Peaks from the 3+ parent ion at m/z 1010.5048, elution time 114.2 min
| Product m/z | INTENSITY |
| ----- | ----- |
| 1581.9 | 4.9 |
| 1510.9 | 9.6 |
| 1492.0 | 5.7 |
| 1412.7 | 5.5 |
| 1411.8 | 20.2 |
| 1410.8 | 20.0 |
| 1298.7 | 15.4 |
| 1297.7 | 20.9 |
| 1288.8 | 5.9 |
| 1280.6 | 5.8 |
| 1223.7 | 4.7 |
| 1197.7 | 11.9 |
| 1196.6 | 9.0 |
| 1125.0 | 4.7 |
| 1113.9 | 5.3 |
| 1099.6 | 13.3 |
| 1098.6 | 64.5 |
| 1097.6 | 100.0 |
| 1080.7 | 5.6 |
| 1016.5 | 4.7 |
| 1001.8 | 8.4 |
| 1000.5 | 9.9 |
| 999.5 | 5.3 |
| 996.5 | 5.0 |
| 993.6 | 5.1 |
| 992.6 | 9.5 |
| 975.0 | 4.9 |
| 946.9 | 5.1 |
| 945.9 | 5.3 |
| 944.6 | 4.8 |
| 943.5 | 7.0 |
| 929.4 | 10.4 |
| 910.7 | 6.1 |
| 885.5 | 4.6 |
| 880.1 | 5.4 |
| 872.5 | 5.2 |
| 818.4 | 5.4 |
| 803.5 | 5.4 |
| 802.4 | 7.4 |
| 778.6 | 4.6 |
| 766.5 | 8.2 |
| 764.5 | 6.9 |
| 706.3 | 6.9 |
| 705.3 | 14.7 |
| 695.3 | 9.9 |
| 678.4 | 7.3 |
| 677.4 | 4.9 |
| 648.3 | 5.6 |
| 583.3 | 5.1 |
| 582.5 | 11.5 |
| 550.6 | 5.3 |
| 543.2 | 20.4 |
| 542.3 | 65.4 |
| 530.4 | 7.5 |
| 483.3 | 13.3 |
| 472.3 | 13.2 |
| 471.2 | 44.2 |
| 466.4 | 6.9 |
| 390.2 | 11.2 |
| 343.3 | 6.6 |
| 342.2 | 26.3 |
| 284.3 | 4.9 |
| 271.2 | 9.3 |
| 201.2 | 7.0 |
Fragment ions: b2 = 271.2; b3 = 342.2; y3 = 390.2; b4 = 471.2; b4 isotope = 472.3; b5 = 542.3; b5 isotope = 543.2; a6 = 677.4; b6 = 705.3; b6 isotope = 706.3; y6 = 766.5; b7 = 818.4; y7 = 929.4; y18++ = 996.5; y8 = 1000.5; y9 = 1097.6; y9 isotope = 1098.6; y10 = 1196.6; y11 = 1297.7; y11 isotope = 1298.7; y12 = 1410.8; y12 isotope = 1411.8
Top hit: [Formyl]-EIAEAYLGYPVTNAVITVPAYFNDSQR
How sure: 90%
PTMs: formylation on the N-terminus; Intensity explained: 64%; Backbone bonds with an ion: 15 of 26; From protein: Heat shock 70 kDa protein 1A (HSPA1A, P0DMV8); Neutral mass: 3028.493 Da; Order not shown by the fragments: E1-I2, G8-Y9, P10-V15, F22-D24, S25-R27

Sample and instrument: Sampled organism(s): Homo sapiens. Conditions of this sample: material: skeletal muscle biopsy; clinical group: healthy (no neuromuscular disorder); extract: whole tissue protein lysate, tryptic digest. The protease used was trypsin. How were the spectra acquired? On Orbitrap Fusion Lumos, using HCD. MS2 resolution: low (0.5 m/z tolerance).